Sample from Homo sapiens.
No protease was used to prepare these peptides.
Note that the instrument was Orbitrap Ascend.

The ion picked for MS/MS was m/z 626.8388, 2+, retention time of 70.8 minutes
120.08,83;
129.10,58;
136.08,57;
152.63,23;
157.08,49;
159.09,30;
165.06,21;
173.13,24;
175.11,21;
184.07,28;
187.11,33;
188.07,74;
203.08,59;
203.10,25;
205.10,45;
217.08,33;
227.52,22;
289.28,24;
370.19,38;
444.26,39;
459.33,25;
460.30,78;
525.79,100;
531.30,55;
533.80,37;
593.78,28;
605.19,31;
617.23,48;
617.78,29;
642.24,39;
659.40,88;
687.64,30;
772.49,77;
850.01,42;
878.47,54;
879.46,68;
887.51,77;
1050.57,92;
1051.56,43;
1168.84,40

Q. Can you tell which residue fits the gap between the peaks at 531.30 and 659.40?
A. Difference 128.10, in line with lysine (K) (residue mass 128.09).

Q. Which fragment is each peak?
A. immonium Y (136.08), immonium W (159.09), a2 (175.11), b2 (203.10), y1 (205.10), y7(2+) (444.26), y8(2+) (525.79), y4 (531.30), y5 (659.40), y6 (772.49), y7 (887.51), y8 (1050.57)

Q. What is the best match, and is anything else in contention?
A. TTYDIKVRAW - near certain, 99%

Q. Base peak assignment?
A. m/z 525.79 corresponds to y8(2+), i.e. the last 8 residues (YDIKVRAW), charge 2+.

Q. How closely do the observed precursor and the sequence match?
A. We calculate m/z 626.8379, so the error is +1.5 ppm.

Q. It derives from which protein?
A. Receptor-type tyrosine-protein phosphatase F (PTPRF, P10586), residues 982 to 991.

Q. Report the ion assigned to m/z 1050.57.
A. That's y8 at m/z 1050.57, in other words the last 8 residues (YDIKVRAW), charge 1+.